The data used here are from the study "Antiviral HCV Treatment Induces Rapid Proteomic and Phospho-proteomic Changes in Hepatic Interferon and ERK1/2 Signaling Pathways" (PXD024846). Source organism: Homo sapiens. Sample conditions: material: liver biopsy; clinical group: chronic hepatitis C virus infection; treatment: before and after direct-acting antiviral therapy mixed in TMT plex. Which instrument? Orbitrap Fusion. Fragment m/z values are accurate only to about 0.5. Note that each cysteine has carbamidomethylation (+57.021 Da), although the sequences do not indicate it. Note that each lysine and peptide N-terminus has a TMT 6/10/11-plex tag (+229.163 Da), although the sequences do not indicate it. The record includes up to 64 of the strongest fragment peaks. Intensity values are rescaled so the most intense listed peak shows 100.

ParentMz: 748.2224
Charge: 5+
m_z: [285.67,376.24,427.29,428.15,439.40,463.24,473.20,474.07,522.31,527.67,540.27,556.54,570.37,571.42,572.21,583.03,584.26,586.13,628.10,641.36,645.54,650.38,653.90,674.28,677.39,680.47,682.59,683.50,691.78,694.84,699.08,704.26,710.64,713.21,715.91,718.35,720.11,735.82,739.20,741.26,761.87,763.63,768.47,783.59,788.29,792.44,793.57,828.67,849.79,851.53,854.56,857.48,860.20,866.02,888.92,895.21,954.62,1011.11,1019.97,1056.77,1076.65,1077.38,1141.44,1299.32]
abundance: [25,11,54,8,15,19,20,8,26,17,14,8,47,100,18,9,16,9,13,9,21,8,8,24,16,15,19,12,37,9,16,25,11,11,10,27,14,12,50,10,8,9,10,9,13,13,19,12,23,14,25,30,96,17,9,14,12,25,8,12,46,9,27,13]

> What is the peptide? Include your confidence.
NSNPVIAELSQAINSGTLLSKPS(ph)PPLPPK
Estimated probability: 0.98

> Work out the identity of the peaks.
571.42 y8++, 570.37 y3, 1076.65 b19++, 691.78 b11++ or y16-H3PO4+++, 857.48 y20+++ or y12-H3PO4++, 1141.44 y8, 1011.11 b18-H2O++, 854.56 b6, 285.67 y3++, 473.20 y2, 793.57 y10++, 439.40 y6++, 954.62 b17-H2O++, 828.67 y19+++, 376.24 y1, 741.26 b5, 474.07 y2 13C, 1019.97 b18++ or y15-H2O++, 761.87 y17+++